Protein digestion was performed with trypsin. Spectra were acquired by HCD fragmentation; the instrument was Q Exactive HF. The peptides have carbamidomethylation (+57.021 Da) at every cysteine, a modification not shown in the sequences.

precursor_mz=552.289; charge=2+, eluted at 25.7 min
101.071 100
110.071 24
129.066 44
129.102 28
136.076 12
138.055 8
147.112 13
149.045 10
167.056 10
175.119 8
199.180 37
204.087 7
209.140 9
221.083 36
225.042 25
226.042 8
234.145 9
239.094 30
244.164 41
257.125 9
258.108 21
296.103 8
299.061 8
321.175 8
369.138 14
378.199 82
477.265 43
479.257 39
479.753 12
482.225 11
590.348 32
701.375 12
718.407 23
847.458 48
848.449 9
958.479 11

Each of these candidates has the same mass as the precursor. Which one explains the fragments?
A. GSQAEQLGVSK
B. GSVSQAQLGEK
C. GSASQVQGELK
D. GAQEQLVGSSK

Candidate D: GAQEQLVGSSK. Matched ions (b and y): 2 for A, 1 for B, 1 for C and 10 for D.

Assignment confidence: 0.99
Peak labels: a2 (101.071), y4 (378.199), y8 (847.458), b2 (129.066), y5 (477.265), y9-18^2 (479.257), y6 (590.348), y1-18 (129.102), y7 (718.407), int QE (258.108), b4-17 (369.138), y1 (147.112), y9-17^2 (479.753), y7-17 (701.375), y9-17 (958.479), y2 (234.145), b3 (257.125), y3 (321.175)